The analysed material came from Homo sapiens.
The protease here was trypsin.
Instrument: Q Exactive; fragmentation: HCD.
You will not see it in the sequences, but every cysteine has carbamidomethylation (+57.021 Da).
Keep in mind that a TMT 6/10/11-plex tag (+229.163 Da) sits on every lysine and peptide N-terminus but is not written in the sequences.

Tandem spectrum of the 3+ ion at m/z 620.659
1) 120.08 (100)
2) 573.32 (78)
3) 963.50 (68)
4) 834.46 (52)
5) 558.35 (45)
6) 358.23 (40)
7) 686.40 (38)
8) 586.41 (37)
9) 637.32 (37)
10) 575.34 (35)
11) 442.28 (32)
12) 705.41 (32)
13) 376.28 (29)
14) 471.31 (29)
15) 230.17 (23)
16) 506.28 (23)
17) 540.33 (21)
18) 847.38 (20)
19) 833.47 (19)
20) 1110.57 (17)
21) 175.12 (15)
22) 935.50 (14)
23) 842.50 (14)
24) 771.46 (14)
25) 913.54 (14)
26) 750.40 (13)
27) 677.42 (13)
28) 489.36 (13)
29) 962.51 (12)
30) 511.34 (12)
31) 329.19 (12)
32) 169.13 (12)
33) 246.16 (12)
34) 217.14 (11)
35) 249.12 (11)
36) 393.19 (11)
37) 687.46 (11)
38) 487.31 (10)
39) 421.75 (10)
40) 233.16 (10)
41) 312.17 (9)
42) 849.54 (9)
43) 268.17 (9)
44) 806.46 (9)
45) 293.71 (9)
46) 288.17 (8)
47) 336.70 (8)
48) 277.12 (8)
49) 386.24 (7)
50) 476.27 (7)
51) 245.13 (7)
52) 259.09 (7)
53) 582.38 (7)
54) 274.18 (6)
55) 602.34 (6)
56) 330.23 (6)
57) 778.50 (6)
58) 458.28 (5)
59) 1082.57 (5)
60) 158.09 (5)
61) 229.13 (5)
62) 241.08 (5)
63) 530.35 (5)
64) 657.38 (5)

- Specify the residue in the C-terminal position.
  R (arginine).

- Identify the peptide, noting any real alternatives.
  QLSFEEFIMLM[+15.9949]AR 0.99

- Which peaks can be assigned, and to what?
  y1 175.12
y2 246.16
y3 393.19
y4 506.28
y5 637.32
y6 750.40
b1 358.23
b2 471.31
b3 558.35
b4 705.41
b5 834.46
b6 963.50
b7 1110.57
y1-NH3 158.09
y2-NH3 229.13
y3-CH4SO 329.19
y4-CH4SO 442.28
y4-NH3++ 245.13
y5-CH4SO 573.32
y6-CH4SO 686.40
y7-CH4SO 833.47
y8-CH4SO 962.51
b3-H2O 540.33
a1 330.23
a3 530.35
a4 677.42
a5 806.46
a6 935.50
a7 1082.57
internal EE-H2O 241.08
internal FE-CO 249.12
internal EE 259.09
internal FE 277.12
immonium F 120.08
whole tag 230.17

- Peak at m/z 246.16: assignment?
  m/z 246.16 is due to y2, that is, the last 2 residues (AR), charge 1+.

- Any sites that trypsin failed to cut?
  None were missed.